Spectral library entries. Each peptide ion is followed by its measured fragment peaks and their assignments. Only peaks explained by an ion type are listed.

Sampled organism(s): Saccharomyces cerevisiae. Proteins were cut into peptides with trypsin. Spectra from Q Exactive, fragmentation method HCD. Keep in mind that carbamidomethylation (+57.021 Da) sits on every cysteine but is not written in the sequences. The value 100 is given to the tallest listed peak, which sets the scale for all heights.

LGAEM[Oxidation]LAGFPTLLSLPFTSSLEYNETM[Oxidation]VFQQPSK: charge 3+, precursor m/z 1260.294
(2249.03, 14) = y19
(1616.73, 24) = y13
(1530.82, 21) = b15
(1512.81, 19) = b15-H2O
(1488.68, 29) = y12 iso1
(1487.68, 23) = y12
(1423.69, 7) = y12-CH4SO
(1399.73, 12) = b14-H2O
(1331.71, 12) = b13 iso1
(1330.71, 11) = b13
(1324.62, 20) = y11
(1217.62, 20) = b12
(1210.58, 9) = y10
(1125.52, 14) = y19(2+) iso1
(1125.02, 8) = y19(2+)
(1104.54, 17) = b11
(1081.54, 12) = y9
(980.49, 8) = y8
(906.44, 53) = b9
(888.43, 10) = b9-H2O
(878.44, 9) = a9
(842.44, 12) = b9-CH4SO
(833.45, 12) = y7
(734.38, 35) = y6
(702.35, 15) = b7
(631.31, 8) = b6
(587.31, 20) = y5
(570.29, 9) = y5-NH3
(459.26, 17) = y4
(442.23, 18) = y4-NH3
(441.25, 7) = y4-H2O
(346.18, 12) = internal-FPT
(331.20, 100) = y3
Probability: 0.99

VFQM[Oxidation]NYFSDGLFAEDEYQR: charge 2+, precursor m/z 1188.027
(2000.83, 11) = y16
(1853.80, 30) = y15
(1739.76, 38) = y14
(1576.70, 100) = y13
(1429.62, 96) = y12
(1342.59, 36) = y11
(1227.56, 70) = y10
(1170.54, 13) = y9
(1057.46, 75) = y8
(929.39, 7) = b7-NH3
(910.39, 70) = y7
(839.36, 44) = y6
(799.35, 24) = b6
(782.32, 21) = b6-NH3
(735.35, 9) = b6-CH4SO
(710.31, 47) = y5
(636.28, 10) = b5
(619.25, 17) = b5-NH3
(595.28, 34) = y4
(522.24, 19) = b4
(466.24, 19) = y3
(425.15, 13) = internal-M[Oxidation]NY
(390.14, 8) = internal-QM[Oxidation]N
(375.20, 25) = b3
(303.18, 17) = y2
(276.13, 8) = internal-FQ
(276.10, 8) = internal-QM[Oxidation]
(247.14, 8) = b2
(219.15, 13) = a2
(175.12, 16) = y1
Probability: 0.90

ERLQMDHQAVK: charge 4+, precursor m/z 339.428
(697.36, 11) = y6
(470.22, 54) = y8-NH3(2+)
(445.28, 13) = y4
(414.71, 21) = y7(2+)
(398.25, 37) = internal-RLQ
(381.22, 34) = b3-H2O
(349.19, 50) = y6(2+)
(291.67, 23) = y5(2+)
(286.15, 19) = b2
(269.12, 21) = b2-NH3
(268.14, 100) = b2-H2O
(253.09, 11) = internal-DH
(159.11, 14) = y3(2+)
(147.11, 54) = y1
(130.09, 43) = y1-NH3
(129.10, 60) = y1-H2O
(112.09, 16) = imm R-NH3
(110.07, 23) = imm H
(104.05, 15) = imm M
(101.07, 14) = imm Q
Probability: 0.99

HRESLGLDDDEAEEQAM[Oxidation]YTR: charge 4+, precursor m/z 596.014
(914.41, 27) = y7
(798.84, 29) = b14(2+)
(785.36, 33) = y6
(734.32, 59) = b13(2+)
(721.36, 19) = y6-CH4SO
(669.80, 58) = b12(2+)
(657.30, 55) = y5
(634.28, 87) = b11(2+)
(593.30, 25) = y5-CH4SO
(586.27, 32) = y4
(569.76, 100) = b10(2+)
(512.25, 18) = b9(2+)
(454.73, 18) = b8(2+)
(439.23, 34) = y3
(276.16, 22) = b2-H2O
Probability: 0.99

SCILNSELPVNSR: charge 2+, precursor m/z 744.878
(1241.68, 18) = y11
(1128.60, 63) = y10
(1015.52, 89) = y9
(998.48, 12) = y9-NH3
(901.47, 50) = y8
(814.44, 26) = y7
(685.40, 31) = y6
(572.31, 100) = y5
(474.24, 10) = b4
(376.19, 11) = y3
(361.15, 64) = b3
(262.15, 6) = y2
(248.07, 92) = b2
(220.08, 10) = a2
(197.13, 8) = internal-PV
(175.12, 7) = y1
Probability: 0.99